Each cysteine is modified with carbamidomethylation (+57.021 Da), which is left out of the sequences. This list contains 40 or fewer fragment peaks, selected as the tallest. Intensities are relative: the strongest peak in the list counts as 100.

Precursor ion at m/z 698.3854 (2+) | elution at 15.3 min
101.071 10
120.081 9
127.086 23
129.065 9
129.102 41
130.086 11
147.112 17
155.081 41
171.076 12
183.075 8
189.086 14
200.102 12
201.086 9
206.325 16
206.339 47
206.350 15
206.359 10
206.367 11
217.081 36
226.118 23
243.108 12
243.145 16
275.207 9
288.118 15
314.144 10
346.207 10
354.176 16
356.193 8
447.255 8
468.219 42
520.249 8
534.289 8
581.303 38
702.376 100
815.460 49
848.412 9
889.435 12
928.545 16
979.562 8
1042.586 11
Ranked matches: {"(+26.02)-GAAQNIIPASTGAAK": "90%"}
Modifications: an acetaldehyde adduct on the N-terminus; Intensity explained: 70%; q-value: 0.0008; Neutral mass: 1394.756 Da; Order not fixed by the main ion series: G1-A2, P8-A9, G12-A14
Fragment ions:
147.112 → y1+ +K
346.207 → y4+ +GAA
447.255 → y5+ +T
534.289 → y6+ +S
702.376 → y8+ +PA
815.460 → y9+ +I
928.545 → y10+ +I
1042.586 → y11+ +N
155.081 → b2+ +(+26.02)-GA
226.118 → b3+ +A
354.176 → b4+ +Q
468.219 → b5+ +N
581.303 → b6+ +I
129.102 → y1-H2O+
130.086 → y1-NH3+
127.086 → a2+
129.065 → GA internal
171.076 → ST-H2O internal
189.086 → ST internal
200.102 → AQ internal
243.108 → QN internal
314.144 → AQN internal
356.193 → QNI internal
101.071 → Q immonium

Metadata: The sample was sourced from Mus musculus. Recorded for this sample: genotype: wild type; treatment: IgG control pull-down. The digestion used trypsin. These are HCD spectra acquired on Q Exactive.